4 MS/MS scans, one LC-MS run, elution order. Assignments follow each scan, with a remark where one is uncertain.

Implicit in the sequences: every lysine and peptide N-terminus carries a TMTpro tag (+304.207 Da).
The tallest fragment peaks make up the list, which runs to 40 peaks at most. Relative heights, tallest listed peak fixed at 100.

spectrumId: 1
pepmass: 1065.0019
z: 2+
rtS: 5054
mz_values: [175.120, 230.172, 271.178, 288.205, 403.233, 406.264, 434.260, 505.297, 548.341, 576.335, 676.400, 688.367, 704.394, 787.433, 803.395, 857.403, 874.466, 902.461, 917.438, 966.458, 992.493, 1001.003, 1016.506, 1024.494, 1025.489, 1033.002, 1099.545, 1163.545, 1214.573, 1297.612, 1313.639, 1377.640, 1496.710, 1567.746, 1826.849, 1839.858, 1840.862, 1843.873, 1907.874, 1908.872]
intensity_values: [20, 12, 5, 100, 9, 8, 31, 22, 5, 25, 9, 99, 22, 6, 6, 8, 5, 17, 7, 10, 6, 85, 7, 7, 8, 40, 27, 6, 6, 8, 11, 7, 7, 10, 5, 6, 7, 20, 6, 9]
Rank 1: EAAQM(ox)DM(ox)VNDGVEDLR [confident]
Backbone bonds with an ion: 12 of 15 | From protein: Glutathione S-transferase P 1 (Gstp1, P19157) | Precursor neutral mass: 2127.989 Da
Peak labels:
175.120: y1
288.205: y2
403.233: y3
688.367: y6
803.395: y7
917.438: y8
1016.506: y9
1163.545: y10
434.260: b1
505.297: b2
576.335: b3
704.394: b4
966.458: b6
271.178: y2-NH3
1099.545: y10-CH4SO
1214.573: y11-CH4SO
787.433: b5-CH4SO
902.461: b6-CH4SO
1377.640: b10-CH4SO
406.264: a1
548.341: a3
676.400: a4
1033.002: prec-CH4SO++

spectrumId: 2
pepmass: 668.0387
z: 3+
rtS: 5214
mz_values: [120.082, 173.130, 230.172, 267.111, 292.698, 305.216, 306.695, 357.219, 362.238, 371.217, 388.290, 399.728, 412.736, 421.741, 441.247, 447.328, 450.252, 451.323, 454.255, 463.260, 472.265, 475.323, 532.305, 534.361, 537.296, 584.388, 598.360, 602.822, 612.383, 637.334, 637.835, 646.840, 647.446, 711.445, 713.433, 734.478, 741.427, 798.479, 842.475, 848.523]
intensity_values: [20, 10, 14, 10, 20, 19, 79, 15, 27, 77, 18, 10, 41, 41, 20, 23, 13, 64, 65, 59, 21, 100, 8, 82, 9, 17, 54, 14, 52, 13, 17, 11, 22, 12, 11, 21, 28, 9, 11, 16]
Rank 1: GIHETTFNSIM(ox)K [confident]
Backbone bonds with an ion: 10 of 11 | Precursor neutral mass: 2001.094 Da
Peak labels:
451.323: y1
598.360: y2
711.445: y3
798.479: y4
362.238: b1
475.323: b2
612.383: b3
306.695: b3++
741.427: b4
371.217: b4++
842.475: b5
421.741: b5++
472.265: b6++
602.822: b8++
534.361: y2-CH4SO
647.446: y3-CH4SO
734.478: y4-CH4SO
848.523: y5-CH4SO
412.736: b5-H2O++
463.260: b6-H2O++
637.334: b9-H2O++
447.328: a2
584.388: a3
713.433: a4
267.111: internal HE
120.082: immonium F
305.216: whole tag
637.835: b9-H2O++ M+1

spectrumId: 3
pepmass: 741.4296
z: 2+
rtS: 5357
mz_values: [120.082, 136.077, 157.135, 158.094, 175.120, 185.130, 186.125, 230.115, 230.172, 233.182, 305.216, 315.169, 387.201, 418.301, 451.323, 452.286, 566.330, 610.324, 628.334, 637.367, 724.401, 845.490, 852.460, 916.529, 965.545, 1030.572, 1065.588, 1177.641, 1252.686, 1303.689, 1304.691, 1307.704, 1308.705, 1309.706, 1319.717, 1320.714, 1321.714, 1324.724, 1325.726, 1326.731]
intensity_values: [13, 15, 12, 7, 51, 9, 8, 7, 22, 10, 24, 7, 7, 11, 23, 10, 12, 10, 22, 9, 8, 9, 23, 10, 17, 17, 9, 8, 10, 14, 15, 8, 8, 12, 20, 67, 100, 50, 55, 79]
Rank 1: FNASQLITQR [confident]
Backbone bonds with an ion: 7 of 9 | From protein: Prohibitin-2 (Phb2, O35129) | Precursor neutral mass: 1480.845 Da
Peak labels:
175.120: y1
845.490: y7
916.529: y8
1030.572: y9
452.286: b1
566.330: b2
637.367: b3
724.401: b4
852.460: b5
965.545: b6
158.094: y1-NH3
387.201: y3-NH3
120.082: immonium F
305.216: whole tag

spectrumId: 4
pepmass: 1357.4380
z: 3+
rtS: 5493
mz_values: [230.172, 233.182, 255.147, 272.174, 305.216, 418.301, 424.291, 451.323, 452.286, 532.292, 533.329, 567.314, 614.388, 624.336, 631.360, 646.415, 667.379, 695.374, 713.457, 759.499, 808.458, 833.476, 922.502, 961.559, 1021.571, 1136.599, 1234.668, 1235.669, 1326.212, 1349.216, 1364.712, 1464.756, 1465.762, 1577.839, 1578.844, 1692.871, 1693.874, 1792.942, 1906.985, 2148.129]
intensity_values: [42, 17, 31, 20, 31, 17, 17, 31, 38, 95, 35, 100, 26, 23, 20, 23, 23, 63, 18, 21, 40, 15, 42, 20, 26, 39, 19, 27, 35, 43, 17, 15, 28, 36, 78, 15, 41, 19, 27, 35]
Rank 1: ELASQPDVDGFLVGGASLKPEFVDIINAKQ [tentative]; else IQANVENQM(ox)LIIASDSQKHQGRVSFLSK [doubtful]
Another sequence also explains some of the peaks.
Precursor neutral mass: 4069.292 Da
Peak labels (best match):
833.476: b5
305.216: whole tag
Likely interfering peptide: FDGALNVDLTEFQTNLVPYPR, charge 2, m/z 1357.22; its peaks: y2 272.174, y4 532.292, b2 567.314, b3 624.336, y5 631.360, y12 1464.756, y13 1577.839

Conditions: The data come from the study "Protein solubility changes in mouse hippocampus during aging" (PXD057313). The biological source of the sample is Mus musculus. Recorded for this sample: run type: fraction series; material: hippocampus; fraction: 9. The proteins had been digested by trypsin. The peptide ions were fragmented by HCD; the mass spectrometer was Orbitrap Exploris 480.